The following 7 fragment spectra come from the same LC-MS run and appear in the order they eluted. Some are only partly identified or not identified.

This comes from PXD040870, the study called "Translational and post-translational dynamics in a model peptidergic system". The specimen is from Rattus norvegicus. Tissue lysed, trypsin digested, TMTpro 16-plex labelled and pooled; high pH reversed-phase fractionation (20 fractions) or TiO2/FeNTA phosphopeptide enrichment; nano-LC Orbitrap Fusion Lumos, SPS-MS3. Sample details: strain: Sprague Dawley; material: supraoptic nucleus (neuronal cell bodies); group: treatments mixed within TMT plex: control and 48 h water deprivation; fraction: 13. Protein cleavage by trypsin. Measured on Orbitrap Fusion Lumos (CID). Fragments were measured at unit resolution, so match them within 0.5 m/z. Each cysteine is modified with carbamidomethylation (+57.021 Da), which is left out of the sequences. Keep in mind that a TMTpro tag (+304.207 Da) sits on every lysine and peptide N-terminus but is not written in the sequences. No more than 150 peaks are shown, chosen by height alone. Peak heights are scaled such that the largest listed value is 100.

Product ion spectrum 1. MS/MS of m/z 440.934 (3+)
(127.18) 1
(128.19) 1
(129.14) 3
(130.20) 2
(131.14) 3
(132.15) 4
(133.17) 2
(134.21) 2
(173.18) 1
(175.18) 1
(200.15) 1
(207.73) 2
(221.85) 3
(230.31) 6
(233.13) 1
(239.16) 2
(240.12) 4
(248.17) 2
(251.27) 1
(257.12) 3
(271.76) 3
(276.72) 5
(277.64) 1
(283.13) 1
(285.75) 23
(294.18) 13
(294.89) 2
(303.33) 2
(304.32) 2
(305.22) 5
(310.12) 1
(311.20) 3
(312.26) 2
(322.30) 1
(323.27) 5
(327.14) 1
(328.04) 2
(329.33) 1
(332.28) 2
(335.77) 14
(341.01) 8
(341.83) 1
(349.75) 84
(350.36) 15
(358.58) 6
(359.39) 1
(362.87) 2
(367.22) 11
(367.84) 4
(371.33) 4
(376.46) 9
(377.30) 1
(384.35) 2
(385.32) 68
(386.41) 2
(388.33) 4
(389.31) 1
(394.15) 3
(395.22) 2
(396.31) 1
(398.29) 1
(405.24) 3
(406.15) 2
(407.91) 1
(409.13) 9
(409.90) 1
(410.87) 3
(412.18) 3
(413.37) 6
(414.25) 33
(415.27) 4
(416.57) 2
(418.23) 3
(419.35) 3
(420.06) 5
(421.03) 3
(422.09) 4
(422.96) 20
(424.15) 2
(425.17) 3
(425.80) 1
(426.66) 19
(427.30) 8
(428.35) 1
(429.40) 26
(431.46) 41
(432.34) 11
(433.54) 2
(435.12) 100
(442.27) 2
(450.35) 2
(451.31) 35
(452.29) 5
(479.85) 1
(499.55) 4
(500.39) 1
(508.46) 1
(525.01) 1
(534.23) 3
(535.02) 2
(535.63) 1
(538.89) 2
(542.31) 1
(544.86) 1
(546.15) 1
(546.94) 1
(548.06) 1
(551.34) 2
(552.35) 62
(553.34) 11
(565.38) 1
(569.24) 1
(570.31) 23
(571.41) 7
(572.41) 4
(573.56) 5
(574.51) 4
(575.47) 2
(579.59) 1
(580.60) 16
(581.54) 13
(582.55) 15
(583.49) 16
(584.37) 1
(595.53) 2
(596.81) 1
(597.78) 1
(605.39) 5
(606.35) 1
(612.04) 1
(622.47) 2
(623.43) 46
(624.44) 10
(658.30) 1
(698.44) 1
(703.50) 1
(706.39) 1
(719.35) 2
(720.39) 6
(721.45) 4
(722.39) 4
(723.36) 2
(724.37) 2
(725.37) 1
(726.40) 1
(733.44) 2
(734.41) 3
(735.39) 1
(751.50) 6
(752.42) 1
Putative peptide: unknown

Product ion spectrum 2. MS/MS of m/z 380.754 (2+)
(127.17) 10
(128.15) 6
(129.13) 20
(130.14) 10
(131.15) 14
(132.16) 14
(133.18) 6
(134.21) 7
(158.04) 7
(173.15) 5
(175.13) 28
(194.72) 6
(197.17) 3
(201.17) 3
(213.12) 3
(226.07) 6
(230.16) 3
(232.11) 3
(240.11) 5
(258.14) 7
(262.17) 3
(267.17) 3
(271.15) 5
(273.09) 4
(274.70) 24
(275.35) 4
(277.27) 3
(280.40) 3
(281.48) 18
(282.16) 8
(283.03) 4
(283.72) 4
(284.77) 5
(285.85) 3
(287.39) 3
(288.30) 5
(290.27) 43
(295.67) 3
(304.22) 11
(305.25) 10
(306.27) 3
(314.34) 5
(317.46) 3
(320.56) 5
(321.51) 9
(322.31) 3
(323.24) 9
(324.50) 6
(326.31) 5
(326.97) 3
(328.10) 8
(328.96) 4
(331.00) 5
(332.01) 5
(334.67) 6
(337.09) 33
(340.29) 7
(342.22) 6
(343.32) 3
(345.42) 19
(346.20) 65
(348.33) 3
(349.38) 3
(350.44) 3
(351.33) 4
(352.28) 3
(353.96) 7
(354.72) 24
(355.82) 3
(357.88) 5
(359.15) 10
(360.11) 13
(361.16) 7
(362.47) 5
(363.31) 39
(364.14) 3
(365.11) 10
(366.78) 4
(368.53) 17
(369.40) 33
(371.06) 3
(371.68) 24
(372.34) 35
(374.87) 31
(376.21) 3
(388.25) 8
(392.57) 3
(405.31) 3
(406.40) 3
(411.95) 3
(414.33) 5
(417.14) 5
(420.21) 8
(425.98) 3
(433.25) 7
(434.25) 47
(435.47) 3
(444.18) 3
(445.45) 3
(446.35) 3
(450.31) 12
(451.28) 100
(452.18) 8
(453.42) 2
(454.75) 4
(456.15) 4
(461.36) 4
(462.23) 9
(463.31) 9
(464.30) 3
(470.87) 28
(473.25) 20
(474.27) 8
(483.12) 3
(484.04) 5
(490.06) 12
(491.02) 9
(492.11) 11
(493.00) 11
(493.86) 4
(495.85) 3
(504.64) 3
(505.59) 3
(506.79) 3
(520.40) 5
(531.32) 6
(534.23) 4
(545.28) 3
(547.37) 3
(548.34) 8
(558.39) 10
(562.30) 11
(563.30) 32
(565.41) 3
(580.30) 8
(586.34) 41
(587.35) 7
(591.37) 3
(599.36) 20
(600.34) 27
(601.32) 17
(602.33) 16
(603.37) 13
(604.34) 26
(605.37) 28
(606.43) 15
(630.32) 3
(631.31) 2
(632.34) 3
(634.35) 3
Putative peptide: no peptide assigned

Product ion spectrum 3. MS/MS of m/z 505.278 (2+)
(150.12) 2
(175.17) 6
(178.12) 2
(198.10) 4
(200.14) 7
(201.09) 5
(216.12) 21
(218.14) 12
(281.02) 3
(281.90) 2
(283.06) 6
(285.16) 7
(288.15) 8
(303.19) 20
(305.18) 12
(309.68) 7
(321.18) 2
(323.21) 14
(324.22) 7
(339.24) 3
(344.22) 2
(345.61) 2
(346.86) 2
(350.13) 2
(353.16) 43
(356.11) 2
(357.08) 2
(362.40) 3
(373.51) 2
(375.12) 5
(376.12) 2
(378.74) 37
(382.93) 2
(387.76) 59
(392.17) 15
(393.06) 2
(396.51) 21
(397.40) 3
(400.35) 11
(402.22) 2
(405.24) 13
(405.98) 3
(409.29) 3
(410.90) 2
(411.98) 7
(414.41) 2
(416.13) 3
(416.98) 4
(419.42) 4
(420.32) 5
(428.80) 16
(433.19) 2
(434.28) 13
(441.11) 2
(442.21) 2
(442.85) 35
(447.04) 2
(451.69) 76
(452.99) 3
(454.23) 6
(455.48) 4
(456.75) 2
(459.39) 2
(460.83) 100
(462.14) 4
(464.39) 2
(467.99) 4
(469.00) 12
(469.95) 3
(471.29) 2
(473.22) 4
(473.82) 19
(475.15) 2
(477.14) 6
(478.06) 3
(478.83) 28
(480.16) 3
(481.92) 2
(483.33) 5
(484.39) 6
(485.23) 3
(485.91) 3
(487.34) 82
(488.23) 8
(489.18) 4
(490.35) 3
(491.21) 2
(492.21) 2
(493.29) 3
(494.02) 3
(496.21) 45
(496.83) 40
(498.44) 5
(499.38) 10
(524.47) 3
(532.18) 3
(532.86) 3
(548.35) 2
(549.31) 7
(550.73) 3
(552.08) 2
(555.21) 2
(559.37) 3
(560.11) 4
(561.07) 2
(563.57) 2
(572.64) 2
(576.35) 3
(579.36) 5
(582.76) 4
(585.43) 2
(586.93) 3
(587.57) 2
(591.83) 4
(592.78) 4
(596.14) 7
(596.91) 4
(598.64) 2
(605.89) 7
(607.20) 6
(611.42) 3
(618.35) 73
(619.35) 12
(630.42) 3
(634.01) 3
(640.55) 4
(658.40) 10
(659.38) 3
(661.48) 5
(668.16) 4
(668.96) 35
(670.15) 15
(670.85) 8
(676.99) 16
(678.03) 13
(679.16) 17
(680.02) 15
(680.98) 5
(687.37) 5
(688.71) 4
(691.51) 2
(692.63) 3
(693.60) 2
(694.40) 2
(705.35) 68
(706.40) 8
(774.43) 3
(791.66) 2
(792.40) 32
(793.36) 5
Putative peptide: EALSSQA (speculative, 35%)
Annotated peaks: 487.34 b(2)-H2O+, 618.35 b(3)+, 705.35 b(4)+, 496.21 parent-H2O++, 792.40 b(5)+, 392.17 y(4)+, 434.28 b(1)+, 305.18 y(3)+, 619.35 b(3)+ isotope, 218.14 y(2)+, 706.40 b(4)+ isotope, 793.36 b(5)+ isotope, 393.06 y(4)+ isotope

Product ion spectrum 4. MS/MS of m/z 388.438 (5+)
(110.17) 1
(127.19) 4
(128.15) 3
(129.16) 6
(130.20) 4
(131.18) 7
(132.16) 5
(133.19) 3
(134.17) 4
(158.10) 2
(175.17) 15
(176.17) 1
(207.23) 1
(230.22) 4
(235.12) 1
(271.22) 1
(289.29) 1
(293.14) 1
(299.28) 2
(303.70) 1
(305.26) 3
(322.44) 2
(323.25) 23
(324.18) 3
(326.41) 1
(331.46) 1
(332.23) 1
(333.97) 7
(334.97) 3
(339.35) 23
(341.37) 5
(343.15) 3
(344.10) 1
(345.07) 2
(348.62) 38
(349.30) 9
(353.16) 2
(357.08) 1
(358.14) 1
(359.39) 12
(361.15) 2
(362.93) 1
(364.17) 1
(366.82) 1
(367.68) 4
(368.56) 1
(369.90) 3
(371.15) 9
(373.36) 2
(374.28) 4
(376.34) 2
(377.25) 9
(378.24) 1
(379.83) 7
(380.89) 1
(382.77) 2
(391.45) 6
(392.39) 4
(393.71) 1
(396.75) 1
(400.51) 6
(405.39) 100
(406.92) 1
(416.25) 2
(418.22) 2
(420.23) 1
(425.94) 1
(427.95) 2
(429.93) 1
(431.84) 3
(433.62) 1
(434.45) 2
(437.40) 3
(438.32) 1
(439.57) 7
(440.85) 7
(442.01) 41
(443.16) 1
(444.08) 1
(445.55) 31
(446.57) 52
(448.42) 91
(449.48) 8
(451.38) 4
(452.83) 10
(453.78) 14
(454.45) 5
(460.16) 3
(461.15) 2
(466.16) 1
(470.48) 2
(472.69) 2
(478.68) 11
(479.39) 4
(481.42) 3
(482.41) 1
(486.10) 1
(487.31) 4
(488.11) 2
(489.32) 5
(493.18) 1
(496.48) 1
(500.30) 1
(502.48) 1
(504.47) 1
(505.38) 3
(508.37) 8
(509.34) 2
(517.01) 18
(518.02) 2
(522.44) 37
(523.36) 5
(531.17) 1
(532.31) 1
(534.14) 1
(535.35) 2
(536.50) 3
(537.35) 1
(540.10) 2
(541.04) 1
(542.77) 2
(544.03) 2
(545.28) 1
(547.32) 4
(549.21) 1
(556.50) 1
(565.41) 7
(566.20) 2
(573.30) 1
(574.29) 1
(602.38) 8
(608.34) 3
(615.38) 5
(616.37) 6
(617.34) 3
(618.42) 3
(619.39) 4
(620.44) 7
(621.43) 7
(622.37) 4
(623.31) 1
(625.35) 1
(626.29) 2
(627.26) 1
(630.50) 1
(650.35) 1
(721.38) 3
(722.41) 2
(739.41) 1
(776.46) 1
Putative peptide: unidentified

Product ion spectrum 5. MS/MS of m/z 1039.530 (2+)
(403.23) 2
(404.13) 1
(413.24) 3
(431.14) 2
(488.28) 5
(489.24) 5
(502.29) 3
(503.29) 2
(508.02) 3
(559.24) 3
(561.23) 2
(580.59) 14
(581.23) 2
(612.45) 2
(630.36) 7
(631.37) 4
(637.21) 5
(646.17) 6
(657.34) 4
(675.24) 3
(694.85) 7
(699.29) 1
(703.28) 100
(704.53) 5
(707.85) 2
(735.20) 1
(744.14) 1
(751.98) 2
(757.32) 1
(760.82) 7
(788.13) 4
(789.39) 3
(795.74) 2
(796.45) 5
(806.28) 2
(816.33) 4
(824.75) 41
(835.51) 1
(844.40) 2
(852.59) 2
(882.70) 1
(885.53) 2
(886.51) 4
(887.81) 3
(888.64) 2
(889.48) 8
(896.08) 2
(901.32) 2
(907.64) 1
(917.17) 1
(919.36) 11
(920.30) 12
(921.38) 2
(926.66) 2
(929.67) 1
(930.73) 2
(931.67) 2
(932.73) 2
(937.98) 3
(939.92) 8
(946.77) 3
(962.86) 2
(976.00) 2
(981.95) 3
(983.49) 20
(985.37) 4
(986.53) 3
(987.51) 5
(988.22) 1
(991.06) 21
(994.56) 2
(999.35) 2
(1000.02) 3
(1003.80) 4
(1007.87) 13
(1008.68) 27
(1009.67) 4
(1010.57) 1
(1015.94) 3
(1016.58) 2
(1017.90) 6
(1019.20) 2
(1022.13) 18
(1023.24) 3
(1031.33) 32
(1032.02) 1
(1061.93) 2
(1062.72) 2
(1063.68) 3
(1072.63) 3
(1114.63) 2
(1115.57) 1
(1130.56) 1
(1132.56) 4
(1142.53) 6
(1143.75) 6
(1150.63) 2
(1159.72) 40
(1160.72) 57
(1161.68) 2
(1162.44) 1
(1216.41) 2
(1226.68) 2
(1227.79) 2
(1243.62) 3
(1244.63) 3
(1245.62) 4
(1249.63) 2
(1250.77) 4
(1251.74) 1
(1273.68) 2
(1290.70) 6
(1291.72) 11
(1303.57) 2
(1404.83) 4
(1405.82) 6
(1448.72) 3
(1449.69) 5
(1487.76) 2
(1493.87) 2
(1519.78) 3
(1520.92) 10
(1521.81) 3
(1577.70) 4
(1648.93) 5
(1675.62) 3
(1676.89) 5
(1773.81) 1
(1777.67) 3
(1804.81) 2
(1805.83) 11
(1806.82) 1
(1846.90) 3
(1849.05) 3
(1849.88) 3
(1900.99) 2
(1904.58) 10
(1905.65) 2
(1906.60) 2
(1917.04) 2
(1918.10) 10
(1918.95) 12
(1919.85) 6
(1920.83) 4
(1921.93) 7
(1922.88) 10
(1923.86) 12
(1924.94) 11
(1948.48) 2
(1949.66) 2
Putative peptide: unassigned

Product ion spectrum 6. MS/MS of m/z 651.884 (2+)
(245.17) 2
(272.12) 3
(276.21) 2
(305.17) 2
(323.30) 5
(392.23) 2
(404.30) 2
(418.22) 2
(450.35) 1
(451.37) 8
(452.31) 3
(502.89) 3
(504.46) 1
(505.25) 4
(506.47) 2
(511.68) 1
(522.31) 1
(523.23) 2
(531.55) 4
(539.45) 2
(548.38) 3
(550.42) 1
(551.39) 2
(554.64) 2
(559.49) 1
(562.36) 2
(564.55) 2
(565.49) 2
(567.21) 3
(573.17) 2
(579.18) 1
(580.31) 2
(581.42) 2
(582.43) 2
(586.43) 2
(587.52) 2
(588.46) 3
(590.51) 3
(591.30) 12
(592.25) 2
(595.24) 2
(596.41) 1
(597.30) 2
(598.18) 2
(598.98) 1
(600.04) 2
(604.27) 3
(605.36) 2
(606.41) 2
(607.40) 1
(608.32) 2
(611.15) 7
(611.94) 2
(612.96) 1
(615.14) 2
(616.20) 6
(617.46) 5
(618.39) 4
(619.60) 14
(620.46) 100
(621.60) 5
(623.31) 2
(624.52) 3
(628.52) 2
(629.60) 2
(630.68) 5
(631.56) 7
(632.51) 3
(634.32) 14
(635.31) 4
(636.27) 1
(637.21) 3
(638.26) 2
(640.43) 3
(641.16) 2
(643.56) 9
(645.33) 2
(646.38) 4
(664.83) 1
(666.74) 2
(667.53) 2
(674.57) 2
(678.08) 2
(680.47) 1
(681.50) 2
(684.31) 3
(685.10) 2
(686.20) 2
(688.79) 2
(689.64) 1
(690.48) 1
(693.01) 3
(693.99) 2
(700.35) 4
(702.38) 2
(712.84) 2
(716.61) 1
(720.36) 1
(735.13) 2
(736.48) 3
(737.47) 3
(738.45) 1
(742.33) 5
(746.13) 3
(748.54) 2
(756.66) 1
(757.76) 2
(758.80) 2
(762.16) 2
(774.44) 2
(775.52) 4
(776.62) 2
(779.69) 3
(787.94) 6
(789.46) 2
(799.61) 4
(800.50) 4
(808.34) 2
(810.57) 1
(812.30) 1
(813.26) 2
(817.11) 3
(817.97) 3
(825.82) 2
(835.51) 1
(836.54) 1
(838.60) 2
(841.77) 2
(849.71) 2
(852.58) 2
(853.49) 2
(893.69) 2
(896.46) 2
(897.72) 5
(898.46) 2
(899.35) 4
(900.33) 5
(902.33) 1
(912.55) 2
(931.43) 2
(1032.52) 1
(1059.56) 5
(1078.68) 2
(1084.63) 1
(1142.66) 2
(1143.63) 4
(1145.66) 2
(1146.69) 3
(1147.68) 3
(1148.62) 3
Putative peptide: no reliable match

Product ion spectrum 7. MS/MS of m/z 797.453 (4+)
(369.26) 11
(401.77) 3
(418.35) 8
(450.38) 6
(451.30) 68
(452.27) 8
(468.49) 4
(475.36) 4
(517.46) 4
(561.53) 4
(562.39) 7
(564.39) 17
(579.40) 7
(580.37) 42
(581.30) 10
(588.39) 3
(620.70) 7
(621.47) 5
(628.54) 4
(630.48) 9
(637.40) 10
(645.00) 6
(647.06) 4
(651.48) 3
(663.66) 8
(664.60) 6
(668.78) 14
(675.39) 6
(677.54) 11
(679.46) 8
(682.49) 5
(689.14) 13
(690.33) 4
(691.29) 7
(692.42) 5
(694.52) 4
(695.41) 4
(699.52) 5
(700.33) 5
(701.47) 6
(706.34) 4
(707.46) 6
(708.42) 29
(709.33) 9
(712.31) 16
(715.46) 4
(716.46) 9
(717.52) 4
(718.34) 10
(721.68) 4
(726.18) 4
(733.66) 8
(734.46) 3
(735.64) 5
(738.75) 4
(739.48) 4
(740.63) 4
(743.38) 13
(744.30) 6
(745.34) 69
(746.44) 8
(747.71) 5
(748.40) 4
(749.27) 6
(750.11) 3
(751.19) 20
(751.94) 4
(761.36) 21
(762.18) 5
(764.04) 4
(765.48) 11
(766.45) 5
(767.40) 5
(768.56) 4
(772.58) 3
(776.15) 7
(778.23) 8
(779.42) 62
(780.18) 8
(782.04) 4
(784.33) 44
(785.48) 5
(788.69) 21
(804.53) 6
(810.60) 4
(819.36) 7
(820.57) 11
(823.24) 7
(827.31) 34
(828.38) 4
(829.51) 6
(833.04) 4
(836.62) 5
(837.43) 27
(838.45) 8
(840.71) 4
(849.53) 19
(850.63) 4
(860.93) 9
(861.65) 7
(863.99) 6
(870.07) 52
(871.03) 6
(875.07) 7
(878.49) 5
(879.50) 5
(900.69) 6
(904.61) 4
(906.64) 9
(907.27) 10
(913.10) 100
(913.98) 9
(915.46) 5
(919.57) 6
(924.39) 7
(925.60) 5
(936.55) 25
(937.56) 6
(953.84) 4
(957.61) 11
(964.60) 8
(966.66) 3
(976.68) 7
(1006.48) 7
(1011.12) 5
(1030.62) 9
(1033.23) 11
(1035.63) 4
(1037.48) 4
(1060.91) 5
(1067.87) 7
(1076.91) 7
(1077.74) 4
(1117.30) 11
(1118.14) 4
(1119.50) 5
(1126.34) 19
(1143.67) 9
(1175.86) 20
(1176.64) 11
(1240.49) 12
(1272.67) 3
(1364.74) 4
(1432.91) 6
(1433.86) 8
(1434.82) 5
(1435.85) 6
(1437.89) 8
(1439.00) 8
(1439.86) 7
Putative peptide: AVDHINSTIAPALISSGLSVVEQEK (firm, 99%)
Modified residues: only the fixed ones; Elemental formula: C128[13C]14H238N32[15N]4O45; Bond coverage: 9 of 24; From protein: Gamma-enolase (Eno2, P07323); Protein positions: 65-89
Annotated peaks: 451.30 y(1)+, 580.37 y(2)+, 708.42 y(3)+, 837.43 y(4)+, 936.55 y(5)+, 1175.86 b(21)++, 1126.34 b(20)++, 712.31 b(11)++, 1240.49 b(22)++, 1117.30 y(19)++ or b(20)-H2O++, 1033.23 b(18)++, 957.61 y(16)-H2O++, 581.30 y(2)+ isotope, 709.33 y(3)+ isotope, 838.45 y(4)+ isotope, 452.27 y(1)+ isotope, 1035.63 y(6)+, 475.36 b(2)+